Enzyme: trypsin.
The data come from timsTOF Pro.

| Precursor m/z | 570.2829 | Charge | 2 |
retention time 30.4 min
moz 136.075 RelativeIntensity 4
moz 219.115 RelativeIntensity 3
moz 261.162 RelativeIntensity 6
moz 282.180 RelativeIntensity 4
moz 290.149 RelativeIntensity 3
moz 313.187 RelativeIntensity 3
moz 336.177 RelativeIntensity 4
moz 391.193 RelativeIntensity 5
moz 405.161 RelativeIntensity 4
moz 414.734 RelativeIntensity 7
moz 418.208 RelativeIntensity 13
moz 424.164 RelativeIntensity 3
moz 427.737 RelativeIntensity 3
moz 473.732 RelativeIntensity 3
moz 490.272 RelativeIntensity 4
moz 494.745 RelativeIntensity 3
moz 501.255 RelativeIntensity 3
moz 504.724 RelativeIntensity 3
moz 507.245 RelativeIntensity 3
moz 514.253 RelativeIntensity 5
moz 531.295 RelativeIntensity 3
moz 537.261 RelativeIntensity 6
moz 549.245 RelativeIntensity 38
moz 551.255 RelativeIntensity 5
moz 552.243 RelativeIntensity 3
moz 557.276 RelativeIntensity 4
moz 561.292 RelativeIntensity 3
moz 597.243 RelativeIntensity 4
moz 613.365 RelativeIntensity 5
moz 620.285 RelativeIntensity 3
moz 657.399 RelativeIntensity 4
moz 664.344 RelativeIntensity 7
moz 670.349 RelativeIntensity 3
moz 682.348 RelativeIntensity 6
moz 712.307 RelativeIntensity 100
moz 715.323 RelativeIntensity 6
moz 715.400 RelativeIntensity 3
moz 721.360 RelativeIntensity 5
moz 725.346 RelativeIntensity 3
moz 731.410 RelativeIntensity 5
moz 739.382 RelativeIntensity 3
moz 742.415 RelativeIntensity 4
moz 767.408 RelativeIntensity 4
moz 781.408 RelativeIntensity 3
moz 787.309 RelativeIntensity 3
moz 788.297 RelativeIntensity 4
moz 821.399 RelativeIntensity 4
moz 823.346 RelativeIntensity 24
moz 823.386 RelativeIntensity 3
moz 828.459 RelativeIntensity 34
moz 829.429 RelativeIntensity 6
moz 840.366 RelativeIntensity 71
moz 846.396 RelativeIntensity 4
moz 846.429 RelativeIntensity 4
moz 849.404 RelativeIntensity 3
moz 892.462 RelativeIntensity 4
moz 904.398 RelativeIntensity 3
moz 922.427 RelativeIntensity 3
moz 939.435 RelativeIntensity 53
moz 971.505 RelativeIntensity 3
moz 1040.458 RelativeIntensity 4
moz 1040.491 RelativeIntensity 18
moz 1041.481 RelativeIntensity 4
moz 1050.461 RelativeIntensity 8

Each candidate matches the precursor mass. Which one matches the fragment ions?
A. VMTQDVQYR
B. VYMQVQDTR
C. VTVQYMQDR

C: VTVQYMQDR.

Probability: 99%
Annotated peaks:
290.149,y2
418.208,y3
549.245,y4
712.307,y5
840.366,y6
939.435,y7
1040.491,y8
823.346,y6-NH3
282.180,b3-H2O
136.075,Y immonium